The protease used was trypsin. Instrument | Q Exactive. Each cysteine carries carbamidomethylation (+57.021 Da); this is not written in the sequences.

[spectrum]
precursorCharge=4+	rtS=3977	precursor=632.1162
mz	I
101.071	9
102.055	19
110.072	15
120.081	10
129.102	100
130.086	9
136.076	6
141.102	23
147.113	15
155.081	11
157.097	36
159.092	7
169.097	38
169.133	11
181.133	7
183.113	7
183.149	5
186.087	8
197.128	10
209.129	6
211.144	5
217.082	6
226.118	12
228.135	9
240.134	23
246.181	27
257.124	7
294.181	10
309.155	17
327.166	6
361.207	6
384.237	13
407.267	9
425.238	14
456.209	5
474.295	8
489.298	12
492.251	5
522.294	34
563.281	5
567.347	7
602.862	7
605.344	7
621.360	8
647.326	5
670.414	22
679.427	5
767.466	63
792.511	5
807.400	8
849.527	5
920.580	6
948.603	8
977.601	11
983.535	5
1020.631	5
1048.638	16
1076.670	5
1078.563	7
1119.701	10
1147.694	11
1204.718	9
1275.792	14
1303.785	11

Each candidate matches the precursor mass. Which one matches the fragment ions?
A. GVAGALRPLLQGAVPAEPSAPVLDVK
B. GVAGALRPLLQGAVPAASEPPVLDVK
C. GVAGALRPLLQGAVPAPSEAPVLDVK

Choice B, GVAGALRPLLQGAVPAASEPPVLDVK. b and y ions with a match: 13 for A, 15 for B and 13 for C.

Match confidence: 99%
Assignments:
- y1 +K, 147.11
- y2 +V, 246.18
- y3 +D, 361.21
- y4 +L, 474.30
- y6 +PV, 670.41
- y7 +P, 767.47
- y7++, 384.24
- y9 +SE, 983.54
- b2 +GV, 157.10
- b3 +A, 228.14
- b10, 948.60
- b12++ +QG, 567.35
- b13 +A, 1204.72
- b13++, 602.86
- b14 +V, 1303.79
- y1-NH3, 130.09
- a2, 129.10
- a14, 1275.79
- internal PA-CO, 141.10
- internal PA, 169.10
- internal VP-CO, 169.13
- internal PL-CO, 183.15
- internal QG, 186.09
- internal VP, 197.13
- internal PL, 211.14
- internal SE, 217.08
- internal PAA, 240.13
- internal QGA, 257.12
- internal PPV, 294.18
- internal PAAS, 327.17
- internal PPVL, 407.27
- internal PVLD, 425.24
- internal PAASE, 456.21
- internal PPVLD, 522.29
- internal PPVLDV, 621.36
- imm. Q, 101.07
- imm. E, 102.06